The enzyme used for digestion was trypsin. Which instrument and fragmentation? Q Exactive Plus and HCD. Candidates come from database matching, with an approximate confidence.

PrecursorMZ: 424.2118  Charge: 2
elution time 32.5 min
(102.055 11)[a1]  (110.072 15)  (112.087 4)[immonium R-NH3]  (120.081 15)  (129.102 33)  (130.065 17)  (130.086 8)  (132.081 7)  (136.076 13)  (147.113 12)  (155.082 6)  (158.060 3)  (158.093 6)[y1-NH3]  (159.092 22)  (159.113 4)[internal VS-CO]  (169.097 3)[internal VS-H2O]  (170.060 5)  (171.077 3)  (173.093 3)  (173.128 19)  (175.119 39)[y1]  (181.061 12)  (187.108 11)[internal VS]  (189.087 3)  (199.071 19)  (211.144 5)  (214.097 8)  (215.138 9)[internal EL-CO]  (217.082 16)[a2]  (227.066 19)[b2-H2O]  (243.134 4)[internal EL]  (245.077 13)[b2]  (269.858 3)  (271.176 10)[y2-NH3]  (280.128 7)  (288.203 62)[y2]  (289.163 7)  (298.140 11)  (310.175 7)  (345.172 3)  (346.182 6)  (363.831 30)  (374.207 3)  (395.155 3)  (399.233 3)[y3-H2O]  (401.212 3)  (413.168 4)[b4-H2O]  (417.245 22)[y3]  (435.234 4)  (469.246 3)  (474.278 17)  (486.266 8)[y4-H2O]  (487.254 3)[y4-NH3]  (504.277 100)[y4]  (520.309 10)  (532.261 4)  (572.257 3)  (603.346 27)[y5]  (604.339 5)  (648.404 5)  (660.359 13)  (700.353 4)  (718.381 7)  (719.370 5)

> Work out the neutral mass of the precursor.
The m/z less the proton mass (1.00728), all multiplied by 2, is 846.409 Da.

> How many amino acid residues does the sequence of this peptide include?
Number of residues: 7.

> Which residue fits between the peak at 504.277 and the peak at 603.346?
The gap comes to 99.069. The residue that fits is valine (V), residue mass 99.068.

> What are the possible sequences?
EDVSELR (confidence 99%)

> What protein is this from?
Mediator of RNA polymerase II transcription subunit 28 (MED28, Q9H204), residues 113 to 119.

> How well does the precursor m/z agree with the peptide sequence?
Taking 424.2114 as the calculated m/z, the error equals +0.9 ppm.

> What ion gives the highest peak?
Ion: y4. m/z: 504.277. Corresponds to the last 4 residues (SELR), charge 1+.

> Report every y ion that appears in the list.
y1, y2, y3, y4 and y5.